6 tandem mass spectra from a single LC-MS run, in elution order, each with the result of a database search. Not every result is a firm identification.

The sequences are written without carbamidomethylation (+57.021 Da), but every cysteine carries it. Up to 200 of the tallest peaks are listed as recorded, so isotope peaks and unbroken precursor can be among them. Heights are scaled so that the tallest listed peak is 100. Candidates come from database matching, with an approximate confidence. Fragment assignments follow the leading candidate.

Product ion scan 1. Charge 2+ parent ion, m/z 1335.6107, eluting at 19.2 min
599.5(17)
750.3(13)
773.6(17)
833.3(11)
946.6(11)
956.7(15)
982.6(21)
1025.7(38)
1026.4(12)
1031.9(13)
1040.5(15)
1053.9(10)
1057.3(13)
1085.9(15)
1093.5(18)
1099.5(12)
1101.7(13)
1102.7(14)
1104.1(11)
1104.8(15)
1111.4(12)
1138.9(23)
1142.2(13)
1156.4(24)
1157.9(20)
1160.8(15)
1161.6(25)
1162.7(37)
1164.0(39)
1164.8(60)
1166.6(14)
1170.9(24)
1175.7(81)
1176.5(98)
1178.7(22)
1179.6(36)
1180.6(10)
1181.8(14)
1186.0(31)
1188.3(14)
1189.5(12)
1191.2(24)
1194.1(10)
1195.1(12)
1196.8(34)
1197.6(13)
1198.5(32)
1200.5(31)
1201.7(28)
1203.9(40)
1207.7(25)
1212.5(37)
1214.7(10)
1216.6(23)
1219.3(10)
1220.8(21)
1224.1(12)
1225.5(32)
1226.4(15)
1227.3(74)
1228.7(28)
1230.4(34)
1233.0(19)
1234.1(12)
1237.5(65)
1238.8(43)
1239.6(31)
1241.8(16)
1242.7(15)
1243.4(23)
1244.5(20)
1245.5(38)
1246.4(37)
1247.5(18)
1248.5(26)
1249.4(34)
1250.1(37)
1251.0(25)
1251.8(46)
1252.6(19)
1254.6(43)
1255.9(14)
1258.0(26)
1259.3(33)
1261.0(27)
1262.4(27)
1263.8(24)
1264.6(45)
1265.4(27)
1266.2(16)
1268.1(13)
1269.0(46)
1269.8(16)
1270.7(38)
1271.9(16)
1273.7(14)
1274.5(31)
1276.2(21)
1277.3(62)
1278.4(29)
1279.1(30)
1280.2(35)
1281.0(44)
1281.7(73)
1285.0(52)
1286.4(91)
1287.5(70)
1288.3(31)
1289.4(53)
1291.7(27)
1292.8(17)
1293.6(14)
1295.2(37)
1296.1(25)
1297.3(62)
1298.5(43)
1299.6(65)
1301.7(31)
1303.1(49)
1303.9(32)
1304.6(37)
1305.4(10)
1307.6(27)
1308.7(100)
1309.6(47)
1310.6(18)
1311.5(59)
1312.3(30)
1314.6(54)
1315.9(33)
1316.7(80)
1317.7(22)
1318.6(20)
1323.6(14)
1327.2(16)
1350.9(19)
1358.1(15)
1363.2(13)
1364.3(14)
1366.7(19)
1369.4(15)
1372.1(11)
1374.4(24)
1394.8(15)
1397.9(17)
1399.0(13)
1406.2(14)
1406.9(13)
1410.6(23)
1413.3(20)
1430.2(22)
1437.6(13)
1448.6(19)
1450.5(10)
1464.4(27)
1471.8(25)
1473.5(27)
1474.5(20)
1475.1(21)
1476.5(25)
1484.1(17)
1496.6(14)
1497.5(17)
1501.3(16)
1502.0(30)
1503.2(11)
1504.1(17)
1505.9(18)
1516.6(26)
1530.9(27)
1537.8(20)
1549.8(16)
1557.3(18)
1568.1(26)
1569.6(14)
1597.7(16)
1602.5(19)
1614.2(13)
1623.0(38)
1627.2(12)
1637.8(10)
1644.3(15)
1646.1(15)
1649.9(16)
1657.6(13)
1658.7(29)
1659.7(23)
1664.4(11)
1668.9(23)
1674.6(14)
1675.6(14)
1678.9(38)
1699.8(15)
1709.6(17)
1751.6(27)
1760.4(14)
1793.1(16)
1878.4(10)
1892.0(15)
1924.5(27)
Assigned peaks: no assignments
Interpretation: no reliable match

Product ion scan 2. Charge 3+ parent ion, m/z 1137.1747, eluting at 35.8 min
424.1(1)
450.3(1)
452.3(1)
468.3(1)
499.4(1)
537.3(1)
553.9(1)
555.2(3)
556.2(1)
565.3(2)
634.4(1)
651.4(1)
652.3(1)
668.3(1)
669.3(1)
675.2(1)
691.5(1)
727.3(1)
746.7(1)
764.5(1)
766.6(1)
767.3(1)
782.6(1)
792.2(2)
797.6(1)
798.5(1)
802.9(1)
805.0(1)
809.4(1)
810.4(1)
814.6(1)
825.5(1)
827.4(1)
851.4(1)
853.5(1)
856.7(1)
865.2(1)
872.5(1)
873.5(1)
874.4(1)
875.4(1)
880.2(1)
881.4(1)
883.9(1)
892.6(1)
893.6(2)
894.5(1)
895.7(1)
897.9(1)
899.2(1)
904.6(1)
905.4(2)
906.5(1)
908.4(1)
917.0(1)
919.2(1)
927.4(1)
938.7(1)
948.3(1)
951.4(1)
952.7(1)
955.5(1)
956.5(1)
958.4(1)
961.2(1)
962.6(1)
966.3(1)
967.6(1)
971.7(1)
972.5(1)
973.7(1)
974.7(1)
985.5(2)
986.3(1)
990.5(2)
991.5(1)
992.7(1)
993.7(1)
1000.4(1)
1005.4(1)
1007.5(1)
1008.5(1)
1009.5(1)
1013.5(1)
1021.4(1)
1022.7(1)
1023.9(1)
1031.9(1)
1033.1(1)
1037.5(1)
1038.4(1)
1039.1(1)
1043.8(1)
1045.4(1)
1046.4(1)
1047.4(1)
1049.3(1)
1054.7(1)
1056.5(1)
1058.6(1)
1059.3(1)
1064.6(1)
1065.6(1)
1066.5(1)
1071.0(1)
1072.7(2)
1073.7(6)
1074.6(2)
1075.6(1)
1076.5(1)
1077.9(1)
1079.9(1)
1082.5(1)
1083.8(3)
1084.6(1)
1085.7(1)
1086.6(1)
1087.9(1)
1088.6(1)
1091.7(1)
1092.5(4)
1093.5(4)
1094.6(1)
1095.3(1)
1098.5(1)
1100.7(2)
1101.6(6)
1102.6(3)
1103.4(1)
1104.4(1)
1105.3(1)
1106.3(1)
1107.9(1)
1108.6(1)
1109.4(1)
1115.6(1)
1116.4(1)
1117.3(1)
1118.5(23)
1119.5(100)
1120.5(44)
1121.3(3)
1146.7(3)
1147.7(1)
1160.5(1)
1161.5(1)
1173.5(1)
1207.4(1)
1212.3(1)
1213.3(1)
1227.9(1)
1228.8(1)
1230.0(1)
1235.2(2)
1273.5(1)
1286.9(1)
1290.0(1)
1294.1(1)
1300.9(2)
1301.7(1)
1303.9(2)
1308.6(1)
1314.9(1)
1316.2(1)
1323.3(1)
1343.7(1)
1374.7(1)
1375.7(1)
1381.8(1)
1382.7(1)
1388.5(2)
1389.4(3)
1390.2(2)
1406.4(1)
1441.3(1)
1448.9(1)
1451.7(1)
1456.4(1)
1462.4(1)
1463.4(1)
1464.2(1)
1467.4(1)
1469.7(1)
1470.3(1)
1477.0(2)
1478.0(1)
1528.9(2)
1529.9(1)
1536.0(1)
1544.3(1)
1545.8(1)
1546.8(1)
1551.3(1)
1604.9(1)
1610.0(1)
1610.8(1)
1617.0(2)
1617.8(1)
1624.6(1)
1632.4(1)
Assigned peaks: y21²⁺ = 1092.5, b21²⁺ = 1100.7
Interpretation: SHLINSGYISPGASRLVCDDGPGDGSSSSSNCR
How sure: 80%
Alternatives: none close

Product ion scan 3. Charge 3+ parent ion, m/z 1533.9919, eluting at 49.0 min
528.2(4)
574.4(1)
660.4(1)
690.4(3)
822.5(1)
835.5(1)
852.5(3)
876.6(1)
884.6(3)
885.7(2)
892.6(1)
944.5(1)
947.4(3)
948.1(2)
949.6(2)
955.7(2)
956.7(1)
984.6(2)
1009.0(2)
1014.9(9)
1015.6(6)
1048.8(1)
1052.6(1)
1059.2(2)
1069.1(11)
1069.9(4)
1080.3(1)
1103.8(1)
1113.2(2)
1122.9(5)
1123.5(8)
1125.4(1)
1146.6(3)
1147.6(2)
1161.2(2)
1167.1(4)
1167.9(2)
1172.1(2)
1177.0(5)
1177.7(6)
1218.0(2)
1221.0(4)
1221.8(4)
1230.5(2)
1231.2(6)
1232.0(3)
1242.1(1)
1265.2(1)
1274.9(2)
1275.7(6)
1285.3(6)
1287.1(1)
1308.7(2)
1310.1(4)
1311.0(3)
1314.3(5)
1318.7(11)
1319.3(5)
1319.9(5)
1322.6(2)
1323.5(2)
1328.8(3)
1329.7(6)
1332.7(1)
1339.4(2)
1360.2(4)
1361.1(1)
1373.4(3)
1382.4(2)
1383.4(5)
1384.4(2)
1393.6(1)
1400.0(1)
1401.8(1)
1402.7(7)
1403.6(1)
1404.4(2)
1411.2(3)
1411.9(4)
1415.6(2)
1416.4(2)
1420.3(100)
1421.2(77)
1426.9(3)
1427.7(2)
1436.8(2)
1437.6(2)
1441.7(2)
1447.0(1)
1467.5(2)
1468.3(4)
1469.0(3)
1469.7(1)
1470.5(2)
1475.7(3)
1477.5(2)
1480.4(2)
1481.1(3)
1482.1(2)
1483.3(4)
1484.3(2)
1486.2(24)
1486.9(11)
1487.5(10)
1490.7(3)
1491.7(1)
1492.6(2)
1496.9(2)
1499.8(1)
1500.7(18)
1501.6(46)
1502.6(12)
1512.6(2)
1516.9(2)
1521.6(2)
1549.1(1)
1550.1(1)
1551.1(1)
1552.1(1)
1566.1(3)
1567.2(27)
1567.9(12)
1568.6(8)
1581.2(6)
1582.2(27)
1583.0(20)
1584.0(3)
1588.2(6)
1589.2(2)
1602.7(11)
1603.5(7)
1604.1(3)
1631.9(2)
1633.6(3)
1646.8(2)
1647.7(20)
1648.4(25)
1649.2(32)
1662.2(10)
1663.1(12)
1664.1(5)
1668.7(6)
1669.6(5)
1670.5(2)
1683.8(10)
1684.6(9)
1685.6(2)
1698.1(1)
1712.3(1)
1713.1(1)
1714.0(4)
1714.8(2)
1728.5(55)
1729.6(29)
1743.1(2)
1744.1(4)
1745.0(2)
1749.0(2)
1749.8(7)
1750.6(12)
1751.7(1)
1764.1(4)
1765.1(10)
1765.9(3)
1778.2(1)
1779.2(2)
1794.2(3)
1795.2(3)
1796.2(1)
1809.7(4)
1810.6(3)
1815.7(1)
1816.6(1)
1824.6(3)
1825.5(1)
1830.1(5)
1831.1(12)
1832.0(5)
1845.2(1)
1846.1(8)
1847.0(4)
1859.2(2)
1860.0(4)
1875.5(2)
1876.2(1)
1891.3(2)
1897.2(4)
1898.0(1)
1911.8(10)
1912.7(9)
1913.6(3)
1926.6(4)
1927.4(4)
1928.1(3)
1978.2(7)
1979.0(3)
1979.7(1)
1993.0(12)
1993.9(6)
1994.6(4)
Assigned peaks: no assignments
Interpretation: no reliable match

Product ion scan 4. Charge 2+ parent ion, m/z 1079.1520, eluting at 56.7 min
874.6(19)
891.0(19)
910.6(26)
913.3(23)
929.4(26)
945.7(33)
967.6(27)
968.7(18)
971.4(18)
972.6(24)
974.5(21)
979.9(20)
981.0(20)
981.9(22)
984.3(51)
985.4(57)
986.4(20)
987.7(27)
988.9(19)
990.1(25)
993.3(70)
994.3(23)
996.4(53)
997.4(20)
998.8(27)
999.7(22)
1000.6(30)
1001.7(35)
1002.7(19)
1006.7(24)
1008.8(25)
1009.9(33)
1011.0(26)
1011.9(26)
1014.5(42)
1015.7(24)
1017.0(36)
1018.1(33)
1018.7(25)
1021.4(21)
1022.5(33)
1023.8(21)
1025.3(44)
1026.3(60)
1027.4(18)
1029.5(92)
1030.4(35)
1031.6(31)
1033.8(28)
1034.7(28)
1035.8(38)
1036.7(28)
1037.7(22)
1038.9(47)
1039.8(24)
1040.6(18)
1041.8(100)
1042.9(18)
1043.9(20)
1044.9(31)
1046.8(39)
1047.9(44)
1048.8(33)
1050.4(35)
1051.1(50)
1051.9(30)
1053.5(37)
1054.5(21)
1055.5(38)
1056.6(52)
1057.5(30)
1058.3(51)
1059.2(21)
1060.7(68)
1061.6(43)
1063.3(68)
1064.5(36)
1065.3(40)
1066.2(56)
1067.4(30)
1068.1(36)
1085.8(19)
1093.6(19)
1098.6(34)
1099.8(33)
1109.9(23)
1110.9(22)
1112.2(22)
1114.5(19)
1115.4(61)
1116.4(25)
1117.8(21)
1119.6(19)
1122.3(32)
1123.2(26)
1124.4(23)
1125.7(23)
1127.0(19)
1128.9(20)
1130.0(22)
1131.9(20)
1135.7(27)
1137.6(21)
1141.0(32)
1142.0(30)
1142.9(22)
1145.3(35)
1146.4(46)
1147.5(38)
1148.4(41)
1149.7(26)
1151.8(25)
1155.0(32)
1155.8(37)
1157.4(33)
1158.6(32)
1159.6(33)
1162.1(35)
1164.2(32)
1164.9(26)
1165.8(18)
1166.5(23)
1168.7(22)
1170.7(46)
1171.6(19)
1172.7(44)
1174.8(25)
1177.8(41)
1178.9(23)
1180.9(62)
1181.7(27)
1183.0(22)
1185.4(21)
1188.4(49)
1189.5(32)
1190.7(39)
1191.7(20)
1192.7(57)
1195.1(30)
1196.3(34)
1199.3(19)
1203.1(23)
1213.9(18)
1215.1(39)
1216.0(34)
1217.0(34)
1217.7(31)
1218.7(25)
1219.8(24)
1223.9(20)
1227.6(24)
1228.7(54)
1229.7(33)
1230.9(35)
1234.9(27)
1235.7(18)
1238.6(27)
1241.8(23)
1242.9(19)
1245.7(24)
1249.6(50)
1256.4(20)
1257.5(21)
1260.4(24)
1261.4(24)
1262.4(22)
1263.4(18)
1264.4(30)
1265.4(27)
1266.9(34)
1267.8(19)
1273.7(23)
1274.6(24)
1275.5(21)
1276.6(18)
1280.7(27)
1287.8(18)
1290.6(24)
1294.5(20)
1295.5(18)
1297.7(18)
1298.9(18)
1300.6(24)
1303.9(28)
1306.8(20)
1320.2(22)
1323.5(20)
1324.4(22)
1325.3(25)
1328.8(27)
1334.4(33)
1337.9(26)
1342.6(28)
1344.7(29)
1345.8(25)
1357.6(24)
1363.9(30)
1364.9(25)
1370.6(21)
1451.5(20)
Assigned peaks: no assignments
Interpretation: none found

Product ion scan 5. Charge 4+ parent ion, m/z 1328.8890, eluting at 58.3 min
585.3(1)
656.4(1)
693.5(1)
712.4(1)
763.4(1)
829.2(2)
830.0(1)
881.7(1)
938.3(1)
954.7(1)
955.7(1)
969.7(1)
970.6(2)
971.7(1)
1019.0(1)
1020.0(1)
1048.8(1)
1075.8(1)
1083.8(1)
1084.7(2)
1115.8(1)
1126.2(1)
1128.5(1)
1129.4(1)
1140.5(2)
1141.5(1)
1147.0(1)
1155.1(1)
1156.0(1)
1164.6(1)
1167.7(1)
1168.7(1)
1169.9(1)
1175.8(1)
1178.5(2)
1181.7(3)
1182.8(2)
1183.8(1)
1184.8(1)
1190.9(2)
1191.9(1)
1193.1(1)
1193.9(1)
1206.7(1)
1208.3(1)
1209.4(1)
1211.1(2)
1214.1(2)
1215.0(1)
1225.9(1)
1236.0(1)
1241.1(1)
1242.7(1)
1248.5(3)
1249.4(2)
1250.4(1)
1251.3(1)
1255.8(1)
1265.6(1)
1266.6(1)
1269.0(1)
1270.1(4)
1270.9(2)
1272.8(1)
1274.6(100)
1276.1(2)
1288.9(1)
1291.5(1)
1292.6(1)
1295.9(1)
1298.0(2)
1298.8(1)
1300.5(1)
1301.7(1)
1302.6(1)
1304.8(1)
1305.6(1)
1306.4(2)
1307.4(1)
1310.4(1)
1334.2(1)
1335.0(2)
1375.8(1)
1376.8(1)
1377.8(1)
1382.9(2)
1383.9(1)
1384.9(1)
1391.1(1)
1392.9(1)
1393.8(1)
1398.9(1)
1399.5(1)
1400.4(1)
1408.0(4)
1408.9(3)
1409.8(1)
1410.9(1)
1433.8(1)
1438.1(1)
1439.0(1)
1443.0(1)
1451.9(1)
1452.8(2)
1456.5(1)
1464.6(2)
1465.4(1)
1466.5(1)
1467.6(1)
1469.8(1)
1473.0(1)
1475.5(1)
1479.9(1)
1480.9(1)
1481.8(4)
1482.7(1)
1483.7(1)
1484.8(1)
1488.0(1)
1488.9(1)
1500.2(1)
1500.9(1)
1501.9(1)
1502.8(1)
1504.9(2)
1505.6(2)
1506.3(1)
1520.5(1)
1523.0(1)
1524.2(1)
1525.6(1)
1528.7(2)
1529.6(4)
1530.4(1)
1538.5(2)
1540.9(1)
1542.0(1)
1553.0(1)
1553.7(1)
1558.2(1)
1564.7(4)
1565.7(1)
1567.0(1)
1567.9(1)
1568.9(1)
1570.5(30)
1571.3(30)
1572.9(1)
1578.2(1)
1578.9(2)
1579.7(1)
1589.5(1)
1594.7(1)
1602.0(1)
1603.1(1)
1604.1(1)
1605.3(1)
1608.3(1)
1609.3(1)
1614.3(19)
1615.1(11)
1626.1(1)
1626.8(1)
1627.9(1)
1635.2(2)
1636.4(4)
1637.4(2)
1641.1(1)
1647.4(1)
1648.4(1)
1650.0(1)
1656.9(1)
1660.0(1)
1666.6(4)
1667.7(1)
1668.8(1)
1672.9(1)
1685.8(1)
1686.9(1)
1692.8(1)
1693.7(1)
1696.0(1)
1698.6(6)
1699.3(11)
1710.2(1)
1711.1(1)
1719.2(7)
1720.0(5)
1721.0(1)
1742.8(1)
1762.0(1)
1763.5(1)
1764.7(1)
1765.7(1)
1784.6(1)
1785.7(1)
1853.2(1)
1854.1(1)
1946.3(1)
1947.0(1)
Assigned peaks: no assignments
Interpretation: no peptide assigned

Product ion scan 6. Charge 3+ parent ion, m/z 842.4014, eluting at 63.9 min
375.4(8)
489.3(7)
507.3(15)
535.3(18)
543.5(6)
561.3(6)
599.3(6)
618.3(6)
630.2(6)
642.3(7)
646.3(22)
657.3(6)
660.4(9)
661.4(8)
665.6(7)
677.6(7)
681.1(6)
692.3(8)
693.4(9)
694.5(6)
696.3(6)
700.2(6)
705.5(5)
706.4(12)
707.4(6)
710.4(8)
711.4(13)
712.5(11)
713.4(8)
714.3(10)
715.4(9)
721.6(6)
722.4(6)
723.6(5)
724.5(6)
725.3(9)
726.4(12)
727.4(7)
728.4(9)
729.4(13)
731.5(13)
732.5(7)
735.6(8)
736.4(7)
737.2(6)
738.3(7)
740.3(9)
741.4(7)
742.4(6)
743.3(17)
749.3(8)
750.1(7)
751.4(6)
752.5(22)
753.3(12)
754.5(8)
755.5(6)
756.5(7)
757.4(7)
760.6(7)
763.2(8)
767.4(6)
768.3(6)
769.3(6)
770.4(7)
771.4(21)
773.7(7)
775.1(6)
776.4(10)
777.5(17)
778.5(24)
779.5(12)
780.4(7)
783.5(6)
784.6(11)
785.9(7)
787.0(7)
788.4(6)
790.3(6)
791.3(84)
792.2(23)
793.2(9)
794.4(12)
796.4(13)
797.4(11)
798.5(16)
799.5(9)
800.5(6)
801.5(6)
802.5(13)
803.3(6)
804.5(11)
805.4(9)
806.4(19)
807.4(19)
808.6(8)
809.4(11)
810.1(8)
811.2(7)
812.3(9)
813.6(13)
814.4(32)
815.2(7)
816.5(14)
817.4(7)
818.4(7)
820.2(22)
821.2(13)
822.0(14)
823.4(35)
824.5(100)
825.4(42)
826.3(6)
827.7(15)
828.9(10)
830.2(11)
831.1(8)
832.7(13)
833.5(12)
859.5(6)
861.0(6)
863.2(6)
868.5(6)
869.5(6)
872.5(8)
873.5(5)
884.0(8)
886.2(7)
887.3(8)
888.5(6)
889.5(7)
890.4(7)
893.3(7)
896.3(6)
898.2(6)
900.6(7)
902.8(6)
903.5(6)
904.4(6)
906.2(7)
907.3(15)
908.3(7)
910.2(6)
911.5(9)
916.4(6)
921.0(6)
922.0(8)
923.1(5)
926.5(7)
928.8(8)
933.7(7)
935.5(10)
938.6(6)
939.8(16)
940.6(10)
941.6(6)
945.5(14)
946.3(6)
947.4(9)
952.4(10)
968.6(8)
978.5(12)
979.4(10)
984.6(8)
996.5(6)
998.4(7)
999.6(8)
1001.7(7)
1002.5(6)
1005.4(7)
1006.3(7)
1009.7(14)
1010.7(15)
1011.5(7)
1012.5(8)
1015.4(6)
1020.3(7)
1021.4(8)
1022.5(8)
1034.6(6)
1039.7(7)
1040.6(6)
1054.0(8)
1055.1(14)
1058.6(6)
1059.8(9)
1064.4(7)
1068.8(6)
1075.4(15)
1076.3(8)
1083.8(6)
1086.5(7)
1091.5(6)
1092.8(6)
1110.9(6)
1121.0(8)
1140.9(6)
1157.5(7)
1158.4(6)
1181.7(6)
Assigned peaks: no assignments
Interpretation: no confident match

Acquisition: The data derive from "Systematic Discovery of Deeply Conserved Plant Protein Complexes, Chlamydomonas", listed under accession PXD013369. Source species: Chlamydomonas reinhardtii. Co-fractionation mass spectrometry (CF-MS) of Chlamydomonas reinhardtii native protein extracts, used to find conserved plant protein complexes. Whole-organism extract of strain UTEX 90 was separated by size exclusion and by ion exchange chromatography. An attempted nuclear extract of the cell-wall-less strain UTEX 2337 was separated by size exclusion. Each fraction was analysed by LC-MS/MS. Digestion enzyme: trypsin. The fragmentation method was CID. Fragment masses are of low resolution, good to about 0.5 m/z.